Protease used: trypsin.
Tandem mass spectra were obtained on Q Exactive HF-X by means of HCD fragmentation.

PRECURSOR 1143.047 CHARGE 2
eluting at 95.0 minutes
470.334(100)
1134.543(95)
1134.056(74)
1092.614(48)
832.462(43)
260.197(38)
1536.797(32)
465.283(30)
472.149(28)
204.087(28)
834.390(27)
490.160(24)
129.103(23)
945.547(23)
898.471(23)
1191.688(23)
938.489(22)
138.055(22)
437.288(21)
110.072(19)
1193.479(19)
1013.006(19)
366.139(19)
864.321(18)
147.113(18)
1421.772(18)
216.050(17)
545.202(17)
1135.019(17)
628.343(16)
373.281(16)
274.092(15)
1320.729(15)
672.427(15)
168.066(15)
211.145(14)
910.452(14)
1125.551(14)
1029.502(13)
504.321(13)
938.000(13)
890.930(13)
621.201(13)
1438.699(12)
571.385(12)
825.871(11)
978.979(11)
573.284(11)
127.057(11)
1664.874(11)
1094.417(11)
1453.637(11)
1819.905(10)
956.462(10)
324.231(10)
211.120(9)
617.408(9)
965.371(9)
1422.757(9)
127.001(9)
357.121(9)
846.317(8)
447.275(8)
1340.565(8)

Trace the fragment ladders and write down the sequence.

The precursor appears at m/z 1143.047 with charge 2+; its neutral mass is 2284.079 Da.

Reading the y ions from the C-terminus, with water plus a proton (19.018) as the start:
y1 147.113: +128.095 = K
y2 260.197: +113.084 = L/I
y3 373.281: +113.084 = L/I
y4 470.334: +97.053 = P
y5 571.385: +101.051 = T
y6 672.427: +101.042 = T
y7 832.462: +160.035 = C(+57.02)
y8 945.547: +113.085 = L/I
y9 1092.614: +147.067 = F
y10 1191.688: +99.074 = V
y11 1320.729: +129.041 = E
y12 1421.772: +101.043 = T
y13 1536.797: +115.025 = D
Intact peptide (MH+) less the final y ion: 748.29 = a gap that this step does not resolve

b series (read from the N-terminus; start 1.007, a proton):
b? 490.160: +489.153 = a gap that this step does not resolve
b? 621.201: +131.041 = M
b? 864.321: +243.120 = possibly D + K, or G + W, or R + S (order not shown)
b? 965.371: +101.050 = T
b? 1094.417: +129.046 = E
b? 1193.479: +99.062 = V
b? 1453.637: +260.158 = possibly F + L/I (order not shown)

Between the cleavages of b 621.201 and y 1536.797, by the precursor mass: 128.10 = K

Result: (489.153 Da)MKDTEVFLC(cam)TTPLLK, incomplete where a mass is shown. L = Leu or Ile.

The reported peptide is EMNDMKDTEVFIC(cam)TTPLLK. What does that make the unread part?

489.153 = EMND (calculated 489.153)
Total: 2284.079 Da calculated, 2284.079 Da from the precursor.

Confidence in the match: 99%
Labelled peaks: 470.334 (y4), 1134.543 (prec-NH3++), 1092.614 (y9), 832.462 (y7), 260.197 (y2), 1536.797 (y13), 472.149 (b4-H2O), 490.160 (b4), 129.103 (y1-H2O), 945.547 (y8), 898.471 (y15++), 1191.688 (y10), 1193.479 (b10), 1013.006 (y17++), 864.321 (b7), 147.113 (y1), 1421.772 (y12), 373.281 (y3), 1320.729 (y11), 672.427 (y6), 211.145 (internal-PL), 621.201 (b5), 571.385 (y5), 1094.417 (b9), 1453.637 (b12), 324.231 (internal-PLL), 965.371 (b8), 357.121 (b3-H2O), 846.317 (b7-H2O)